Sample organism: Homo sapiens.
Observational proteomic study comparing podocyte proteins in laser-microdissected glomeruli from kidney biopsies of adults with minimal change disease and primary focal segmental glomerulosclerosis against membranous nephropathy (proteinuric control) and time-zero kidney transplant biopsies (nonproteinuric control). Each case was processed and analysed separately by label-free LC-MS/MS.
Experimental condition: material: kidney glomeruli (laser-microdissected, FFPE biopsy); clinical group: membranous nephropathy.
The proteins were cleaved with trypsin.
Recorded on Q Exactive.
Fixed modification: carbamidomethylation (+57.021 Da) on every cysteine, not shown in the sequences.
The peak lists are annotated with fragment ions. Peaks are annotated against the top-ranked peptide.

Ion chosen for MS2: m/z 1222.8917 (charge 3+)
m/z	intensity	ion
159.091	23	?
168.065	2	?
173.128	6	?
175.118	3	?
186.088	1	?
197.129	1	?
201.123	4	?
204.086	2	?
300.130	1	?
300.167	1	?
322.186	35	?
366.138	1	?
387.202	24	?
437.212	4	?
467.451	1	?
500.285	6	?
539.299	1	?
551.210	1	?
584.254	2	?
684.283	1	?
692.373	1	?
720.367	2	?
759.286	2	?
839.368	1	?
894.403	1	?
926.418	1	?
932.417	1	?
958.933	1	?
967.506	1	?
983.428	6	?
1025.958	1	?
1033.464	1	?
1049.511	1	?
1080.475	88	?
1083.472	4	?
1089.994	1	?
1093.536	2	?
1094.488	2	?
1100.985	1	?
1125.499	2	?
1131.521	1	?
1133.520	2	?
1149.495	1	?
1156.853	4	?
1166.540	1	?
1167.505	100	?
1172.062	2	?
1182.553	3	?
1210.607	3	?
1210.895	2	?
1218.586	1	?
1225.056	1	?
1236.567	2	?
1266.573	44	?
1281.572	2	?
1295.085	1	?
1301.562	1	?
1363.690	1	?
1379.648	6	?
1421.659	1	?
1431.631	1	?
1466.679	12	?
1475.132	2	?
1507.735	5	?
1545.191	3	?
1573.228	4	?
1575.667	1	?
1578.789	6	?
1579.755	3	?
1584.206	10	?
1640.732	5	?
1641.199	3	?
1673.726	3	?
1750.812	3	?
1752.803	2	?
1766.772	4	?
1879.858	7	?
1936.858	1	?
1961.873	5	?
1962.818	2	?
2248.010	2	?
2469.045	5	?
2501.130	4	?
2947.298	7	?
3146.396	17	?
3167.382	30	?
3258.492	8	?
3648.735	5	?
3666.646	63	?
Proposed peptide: unidentified